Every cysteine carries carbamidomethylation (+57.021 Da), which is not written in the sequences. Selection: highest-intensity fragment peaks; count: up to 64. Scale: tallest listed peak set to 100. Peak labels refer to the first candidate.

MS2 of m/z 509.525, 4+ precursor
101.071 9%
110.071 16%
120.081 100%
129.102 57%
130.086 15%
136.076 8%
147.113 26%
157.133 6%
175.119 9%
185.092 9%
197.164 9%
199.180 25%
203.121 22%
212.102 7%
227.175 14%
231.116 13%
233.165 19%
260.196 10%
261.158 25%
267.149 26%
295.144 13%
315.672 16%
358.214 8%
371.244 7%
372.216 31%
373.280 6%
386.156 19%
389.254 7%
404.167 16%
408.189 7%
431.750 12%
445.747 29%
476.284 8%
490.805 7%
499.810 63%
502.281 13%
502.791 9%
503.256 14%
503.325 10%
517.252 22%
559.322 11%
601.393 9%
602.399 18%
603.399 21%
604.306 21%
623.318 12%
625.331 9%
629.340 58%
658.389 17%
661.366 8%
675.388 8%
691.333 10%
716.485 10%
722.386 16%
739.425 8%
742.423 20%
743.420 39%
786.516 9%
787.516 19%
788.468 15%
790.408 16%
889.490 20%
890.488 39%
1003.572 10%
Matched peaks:
147.11 → y1
261.16 → y2
503.26 → y4
604.31 → y5
691.33 → y6
404.17 → b3
517.25 → b4
315.67 → b5^2
743.42 → b6
372.22 → b6^2
890.49 → b7
445.75 → b7^2
1003.57 → b8
129.10 → y1-H2O
130.09 → y1-NH3
386.16 → b3-H2O
101.07 → imm Q
110.07 → imm H
120.08 → imm F
Sequence: HEHILLFLLNNSTNQNK (prob. 99%)
PTMs: none | Chemical formula: C90H143N27O27 | Calculated monoisotopic mass: 2034.0647 Da | Protein's organism: Homo sapiens

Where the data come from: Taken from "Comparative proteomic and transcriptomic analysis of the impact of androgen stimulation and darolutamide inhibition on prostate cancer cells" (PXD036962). The sample derives from Homo sapiens. Recorded for this sample: strain: VCaP; material: prostate cancer cell line. Digest: trypsin. Acquired on Q Exactive Plus with HCD.